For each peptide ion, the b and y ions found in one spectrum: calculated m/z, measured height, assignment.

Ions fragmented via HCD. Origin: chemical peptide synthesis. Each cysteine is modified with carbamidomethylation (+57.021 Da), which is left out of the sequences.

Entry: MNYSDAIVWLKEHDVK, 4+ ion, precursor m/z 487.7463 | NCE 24
577.322 : 100% <y9++>, 527.788 : 83% <y8++>, 770.412 : 41% <y13++>, 246.181 : 35% <y2+>
682.250 : 28% <b6+>, 633.864 : 24% <y10++>, 568.298 : 24% <y14+++>, 385.217 : 21% <y9+++>
726.896 : 19% <y12++>, 246.091 : 16% <b2+>, 611.213 : 14% <b5+>, 795.334 : 13% <b7+>
669.382 : 13% <y11++>, 868.489 : 12% <y7+>, 755.405 : 11% <y6+>, 434.748 : 9% <y7++>
147.113 : 8% <y1+>, 409.154 : 8% <b3+>, 422.912 : 4% <y10+++>, 352.194 : 4% <y8+++>
498.267 : 3% <y4+>, 446.591 : 3% <y11+++>, 627.310 : 3% <y5+>

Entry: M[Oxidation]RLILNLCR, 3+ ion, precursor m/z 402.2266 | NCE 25
530.312 : 100% <b4+>, 562.277 : 77% <y4+>, 448.234 : 33% <y3+>, 417.228 : 25% <b3+>
335.150 : 24% <y2+>, 643.396 : 19% <b5+>, 675.361 : 15% <y5+>, 757.439 : 10% <b6+>
175.119 : 7% <y1+>, 515.780 : 5% <b8++>, 304.144 : 4% <b2+>, 224.620 : 3% <y3++>
265.660 : 3% <b4++>, 338.184 : 3% <y5++>, 281.642 : 2% <y4++>, 209.118 : 2% <b3++>
379.223 : 1% <b6++>, 322.202 : 1% <b5++>, 529.319 : 1% <y8++>, 435.765 : 1% <b7++>

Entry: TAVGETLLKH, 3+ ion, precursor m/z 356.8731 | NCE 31
156.077 : 100% <y1+>, 173.092 : 45% <b2+>, 797.452 : 37% <y7+>, 399.229 : 36% <y7++>
284.172 : 33% <y2+>, 397.256 : 27% <y3+>, 611.388 : 23% <y5+>, 306.197 : 14% <y5++>
448.764 : 14% <y8++>, 510.340 : 14% <y4+>, 740.430 : 6% <y6+>, 370.719 : 3% <y6++>
329.182 : 3% <b4+>, 255.674 : 2% <y4++>, 484.282 : 2% <y9++>, 272.160 : 2% <b3+>
457.271 : 1% <b9++>, 458.225 : 1% <b5+>

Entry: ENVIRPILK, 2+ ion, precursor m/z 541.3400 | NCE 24
935.567 : 100% <b8+>, 147.113 : 86% <y1+>, 739.519 : 66% <y6+>, 476.819 : 60% <y8++>
244.093 : 49% <b2+>, 822.483 : 44% <b7+>, 260.197 : 35% <y2+>, 838.587 : 35% <y7+>
626.435 : 34% <y5+>, 343.161 : 33% <b3+>, 470.334 : 26% <y4+>, 612.346 : 21% <b5+>
419.797 : 17% <y7++>, 468.287 : 14% <b8++>, 411.745 : 6% <b7++>, 456.245 : 5% <b4+>
952.630 : 3% <y8+>, 370.263 : 2% <y6++>, 355.203 : 2% <b6++>, 709.399 : 2% <b6+>

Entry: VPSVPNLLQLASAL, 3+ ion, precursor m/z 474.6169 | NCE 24
474.292 : 100% <y5+>, 290.171 : 13% <y3+>, 132.102 : 11% <y1+>, 203.139 : 2% <y2+>
361.208 : 1% <y4+>

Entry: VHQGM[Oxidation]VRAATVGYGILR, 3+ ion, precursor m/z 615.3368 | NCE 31
804.438 : 100% <y15++>, 237.135 : 56% <b2+>, 740.409 : 36% <y14++>, 365.193 : 10% <b3+>
175.119 : 7% <y1+>, 872.967 : 5% <y16++>, 638.380 : 3% <y12++>, 878.509 : 3% <y8+>
722.362 : 3% <b14++>, 458.309 : 3% <y4+>, 1020.584 : 2% <y10+>, 777.462 : 2% <y7+>
612.319 : 1% <b12++>, 621.372 : 1% <y5+>, 534.274 : 1% <b10++>, 711.898 : 1% <y13++>
583.809 : 1% <b11++>

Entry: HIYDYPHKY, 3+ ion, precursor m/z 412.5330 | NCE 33
529.241 : 100% <b4+>, 251.150 : 86% <b2+>, 310.176 : 46% <y2+>, 447.235 : 44% <y3+>
544.288 : 44% <y4+>, 272.648 : 31% <y4++>, 414.214 : 26% <b3+>, 692.304 : 12% <b5+>
182.081 : 10% <y1+>, 822.378 : 10% <y6+>, 707.351 : 5% <y5+>, 354.179 : 5% <y5++>
985.441 : 5% <y7+>, 224.121 : 2% <y3++>, 493.224 : 1% <y7++>, 527.759 : 1% <b8++>
789.357 : 1% <b6+>

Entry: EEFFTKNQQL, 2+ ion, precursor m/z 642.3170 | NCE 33
259.092 : 100% <b2+>, 731.405 : 67% <y6+>, 878.473 : 42% <y7+>, 630.357 : 34% <y5+>
1025.542 : 23% <y8+>, 406.161 : 20% <b3+>, 132.102 : 18% <y1+>, 502.262 : 14% <y4+>
896.415 : 12% <b7+>, 260.160 : 11% <y2+>, 1024.473 : 6% <b8+>

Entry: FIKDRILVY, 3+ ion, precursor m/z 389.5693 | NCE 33
182.081 : 100% <y1+>, 330.695 : 41% <b5++>, 389.255 : 23% <b3+>, 773.467 : 18% <b6+>
886.551 : 17% <b7+>, 387.237 : 17% <b6++>, 660.383 : 17% <b5+>, 261.160 : 13% <b2+>